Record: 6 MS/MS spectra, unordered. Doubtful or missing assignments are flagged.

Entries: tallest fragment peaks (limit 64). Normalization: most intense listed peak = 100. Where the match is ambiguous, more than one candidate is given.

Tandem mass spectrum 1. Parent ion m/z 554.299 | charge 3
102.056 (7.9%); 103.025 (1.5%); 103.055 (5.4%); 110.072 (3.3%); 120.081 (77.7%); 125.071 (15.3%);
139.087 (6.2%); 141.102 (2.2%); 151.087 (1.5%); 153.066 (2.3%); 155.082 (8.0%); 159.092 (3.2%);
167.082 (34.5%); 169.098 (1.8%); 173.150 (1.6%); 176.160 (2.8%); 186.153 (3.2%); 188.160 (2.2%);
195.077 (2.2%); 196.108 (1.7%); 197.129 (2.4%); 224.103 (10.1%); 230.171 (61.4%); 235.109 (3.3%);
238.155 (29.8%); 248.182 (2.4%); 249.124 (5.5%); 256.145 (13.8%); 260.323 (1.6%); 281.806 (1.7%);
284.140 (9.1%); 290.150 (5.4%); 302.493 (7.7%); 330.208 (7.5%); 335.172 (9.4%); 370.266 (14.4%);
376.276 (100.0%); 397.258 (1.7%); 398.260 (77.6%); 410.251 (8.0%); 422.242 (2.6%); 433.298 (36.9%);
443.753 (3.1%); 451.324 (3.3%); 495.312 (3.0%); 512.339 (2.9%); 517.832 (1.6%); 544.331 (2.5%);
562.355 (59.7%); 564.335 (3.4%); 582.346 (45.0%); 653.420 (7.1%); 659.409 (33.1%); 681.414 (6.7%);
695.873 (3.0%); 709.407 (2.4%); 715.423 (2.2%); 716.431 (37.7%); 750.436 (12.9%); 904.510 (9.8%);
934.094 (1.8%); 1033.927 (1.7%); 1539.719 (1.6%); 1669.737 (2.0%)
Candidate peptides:
#1 [+229.1629]-PAPSVS[+79.9663]PGPWK[+229.1629] (0.99)
Backbone bonds with an ion: 8 of 10
Fragment ions:
141.102,int. AP-CO
155.082,int. PG
159.092,Imm-W
169.098,int. AP
230.171,whole tag
256.145,int. PW-CO
284.140,int. PW
330.208,y3++
370.266,a2
376.276,y1
398.260,b2
495.312,b3
562.355,y2
564.335,b4-H2O
582.346,b4
653.420,a5
659.409,y3
681.414,b5
716.431,y4
750.436,b6-H3PO4
904.510,b8-H3PO4

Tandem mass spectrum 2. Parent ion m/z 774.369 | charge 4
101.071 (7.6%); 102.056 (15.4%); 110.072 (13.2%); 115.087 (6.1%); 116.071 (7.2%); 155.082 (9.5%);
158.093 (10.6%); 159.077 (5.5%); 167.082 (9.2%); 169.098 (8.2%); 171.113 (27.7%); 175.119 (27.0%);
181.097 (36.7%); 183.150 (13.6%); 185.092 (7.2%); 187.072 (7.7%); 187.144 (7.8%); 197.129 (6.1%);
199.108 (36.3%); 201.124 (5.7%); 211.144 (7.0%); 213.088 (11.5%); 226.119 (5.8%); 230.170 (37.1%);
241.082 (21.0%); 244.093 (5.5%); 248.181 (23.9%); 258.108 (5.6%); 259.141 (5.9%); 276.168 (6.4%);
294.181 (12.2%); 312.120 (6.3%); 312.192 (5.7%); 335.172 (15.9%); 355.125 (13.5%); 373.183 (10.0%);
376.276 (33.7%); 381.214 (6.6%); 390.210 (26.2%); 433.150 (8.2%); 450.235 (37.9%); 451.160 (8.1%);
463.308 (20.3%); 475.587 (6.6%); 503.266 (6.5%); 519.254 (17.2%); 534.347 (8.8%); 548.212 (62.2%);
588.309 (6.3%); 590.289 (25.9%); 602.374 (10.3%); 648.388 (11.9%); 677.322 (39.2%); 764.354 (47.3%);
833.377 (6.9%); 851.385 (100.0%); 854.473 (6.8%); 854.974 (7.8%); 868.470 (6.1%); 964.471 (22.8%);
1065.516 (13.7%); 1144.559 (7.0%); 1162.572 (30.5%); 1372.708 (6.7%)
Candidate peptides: none found

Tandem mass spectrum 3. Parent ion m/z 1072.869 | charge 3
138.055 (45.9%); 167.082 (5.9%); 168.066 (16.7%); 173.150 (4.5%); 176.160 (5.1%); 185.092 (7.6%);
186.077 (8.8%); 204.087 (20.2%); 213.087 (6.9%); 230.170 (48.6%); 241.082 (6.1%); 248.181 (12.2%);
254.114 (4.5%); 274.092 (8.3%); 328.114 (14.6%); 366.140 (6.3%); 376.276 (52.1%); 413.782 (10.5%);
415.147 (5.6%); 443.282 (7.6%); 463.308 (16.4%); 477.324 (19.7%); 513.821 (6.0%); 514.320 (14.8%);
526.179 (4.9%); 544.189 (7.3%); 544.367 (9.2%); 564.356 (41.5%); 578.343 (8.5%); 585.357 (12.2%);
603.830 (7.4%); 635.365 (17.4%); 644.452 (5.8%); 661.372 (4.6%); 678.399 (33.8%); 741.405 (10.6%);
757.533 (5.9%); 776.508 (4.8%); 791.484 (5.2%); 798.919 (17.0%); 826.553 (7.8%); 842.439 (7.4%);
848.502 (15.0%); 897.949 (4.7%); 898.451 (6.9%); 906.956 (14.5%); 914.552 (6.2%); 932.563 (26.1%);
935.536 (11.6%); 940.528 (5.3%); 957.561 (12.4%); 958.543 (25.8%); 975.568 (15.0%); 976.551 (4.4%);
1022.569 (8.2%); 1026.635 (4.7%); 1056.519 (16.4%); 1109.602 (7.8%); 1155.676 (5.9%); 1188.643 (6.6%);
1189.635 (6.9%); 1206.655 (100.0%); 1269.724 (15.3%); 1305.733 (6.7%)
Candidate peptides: unidentified

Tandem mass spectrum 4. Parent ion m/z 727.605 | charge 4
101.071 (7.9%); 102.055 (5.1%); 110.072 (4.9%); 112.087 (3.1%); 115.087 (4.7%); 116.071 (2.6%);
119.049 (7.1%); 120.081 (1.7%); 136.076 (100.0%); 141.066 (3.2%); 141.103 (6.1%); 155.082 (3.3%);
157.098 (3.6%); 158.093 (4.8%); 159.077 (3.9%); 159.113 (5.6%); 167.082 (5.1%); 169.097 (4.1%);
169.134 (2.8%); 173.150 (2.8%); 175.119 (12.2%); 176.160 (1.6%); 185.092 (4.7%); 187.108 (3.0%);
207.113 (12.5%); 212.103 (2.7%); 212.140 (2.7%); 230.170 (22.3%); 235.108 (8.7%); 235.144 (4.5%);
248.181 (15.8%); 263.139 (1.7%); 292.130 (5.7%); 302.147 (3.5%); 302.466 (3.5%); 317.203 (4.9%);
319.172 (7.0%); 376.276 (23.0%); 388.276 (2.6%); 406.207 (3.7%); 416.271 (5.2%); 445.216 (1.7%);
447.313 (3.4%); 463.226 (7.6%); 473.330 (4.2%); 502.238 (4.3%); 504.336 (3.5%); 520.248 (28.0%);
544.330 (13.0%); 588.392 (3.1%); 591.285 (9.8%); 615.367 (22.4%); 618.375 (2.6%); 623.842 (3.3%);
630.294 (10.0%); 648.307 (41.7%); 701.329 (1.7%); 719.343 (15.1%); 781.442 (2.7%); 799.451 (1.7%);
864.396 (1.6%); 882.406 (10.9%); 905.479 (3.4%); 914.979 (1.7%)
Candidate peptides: none found

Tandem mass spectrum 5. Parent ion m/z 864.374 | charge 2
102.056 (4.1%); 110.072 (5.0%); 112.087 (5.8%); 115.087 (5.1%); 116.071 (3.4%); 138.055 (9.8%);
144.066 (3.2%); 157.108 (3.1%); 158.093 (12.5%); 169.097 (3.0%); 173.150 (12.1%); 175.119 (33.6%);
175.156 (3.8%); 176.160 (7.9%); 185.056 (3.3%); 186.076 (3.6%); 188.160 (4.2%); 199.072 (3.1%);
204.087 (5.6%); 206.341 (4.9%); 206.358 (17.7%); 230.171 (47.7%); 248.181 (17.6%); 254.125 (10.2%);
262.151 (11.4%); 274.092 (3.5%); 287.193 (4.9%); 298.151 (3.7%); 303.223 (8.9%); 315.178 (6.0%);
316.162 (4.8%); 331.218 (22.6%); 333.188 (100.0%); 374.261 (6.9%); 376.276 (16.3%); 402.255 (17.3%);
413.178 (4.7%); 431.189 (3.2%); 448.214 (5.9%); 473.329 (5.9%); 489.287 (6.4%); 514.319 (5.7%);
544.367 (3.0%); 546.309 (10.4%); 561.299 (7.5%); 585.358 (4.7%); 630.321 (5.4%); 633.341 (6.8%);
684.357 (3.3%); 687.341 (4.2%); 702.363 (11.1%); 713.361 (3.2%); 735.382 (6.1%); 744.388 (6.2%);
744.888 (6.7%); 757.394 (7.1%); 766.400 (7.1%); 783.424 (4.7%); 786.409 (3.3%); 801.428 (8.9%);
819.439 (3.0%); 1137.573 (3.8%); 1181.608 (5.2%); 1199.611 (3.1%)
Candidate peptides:
#1 [+229.1629]-TASGSS[+79.9663]VTS[+79.9663]LDGTR (0.50)
#2 [+229.1629]-TASGSSVT[+79.9663]S[+79.9663]LDGTR (0.40)
The fragments leave the site open.
Fragment ions (top candidate):
112.087,Imm-R-NH3
157.108,y1-H2O
158.093,y1-NH3
175.119,y1
230.171,whole tag
303.223,a1
315.178,y3-H2O
316.162,y3-NH3
331.218,b1
333.188,y3
374.261,a2
402.255,b2
431.189,y4-NH3
448.214,y4
489.287,b3
546.309,b4
561.299,y5
630.321,y6-H3PO4
633.341,b5
702.363,b6-H3PO4
801.428,b7-H3PO4

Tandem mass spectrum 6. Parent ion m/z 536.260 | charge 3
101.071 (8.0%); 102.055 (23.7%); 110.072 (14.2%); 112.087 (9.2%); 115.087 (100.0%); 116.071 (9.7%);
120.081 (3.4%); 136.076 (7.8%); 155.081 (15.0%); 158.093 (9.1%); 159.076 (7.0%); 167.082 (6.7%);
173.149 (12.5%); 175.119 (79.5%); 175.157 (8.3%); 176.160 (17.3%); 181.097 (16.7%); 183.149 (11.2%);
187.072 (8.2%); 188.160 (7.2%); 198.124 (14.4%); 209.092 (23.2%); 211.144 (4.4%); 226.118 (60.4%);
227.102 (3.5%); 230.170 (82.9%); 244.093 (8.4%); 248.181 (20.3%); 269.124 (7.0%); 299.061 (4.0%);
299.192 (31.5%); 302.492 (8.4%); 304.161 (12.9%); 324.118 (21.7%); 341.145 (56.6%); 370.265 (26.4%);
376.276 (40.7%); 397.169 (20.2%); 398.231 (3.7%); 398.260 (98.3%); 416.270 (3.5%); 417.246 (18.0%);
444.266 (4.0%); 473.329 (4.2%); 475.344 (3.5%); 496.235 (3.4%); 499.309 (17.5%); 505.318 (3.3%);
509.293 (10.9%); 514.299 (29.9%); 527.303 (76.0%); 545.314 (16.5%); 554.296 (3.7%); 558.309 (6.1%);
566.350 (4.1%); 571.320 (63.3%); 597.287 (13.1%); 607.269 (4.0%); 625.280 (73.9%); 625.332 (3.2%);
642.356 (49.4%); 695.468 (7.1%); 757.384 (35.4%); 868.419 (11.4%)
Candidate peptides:
#1 [+229.1629]-S[+79.9663]VEPQDAGPLER (0.99)
Backbone bonds with an ion: 10 of 11
Fragment ions:
101.071,Imm-Q
102.055,Imm-E
112.087,Imm-R-NH3
155.081,int. GP
158.093,y1-NH3
159.076,int. DA-CO
175.119,y1
183.149,int. PL-CO
187.072,int. DA
198.124,int. PQ-CO
209.092,int. EP-H2O
211.144,int. PL
226.118,int. PQ
227.102,int. EP
230.170,whole tag
244.093,int. QD
304.161,y2
341.145,int. PQD
397.169,b1
398.260,b2-H3PO4
417.246,y3
496.235,b2
514.299,y4
527.303,b3-H3PO4
554.296,y5-NH3
571.320,y5
597.287,a3
607.269,b3-H2O
625.280,b3
625.332,y6-NH3
642.356,y6
757.384,y7
868.419,y8-NH3

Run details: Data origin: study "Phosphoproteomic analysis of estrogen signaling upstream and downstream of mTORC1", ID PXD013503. The sample under study is from Homo sapiens. Acquired on Q Exactive.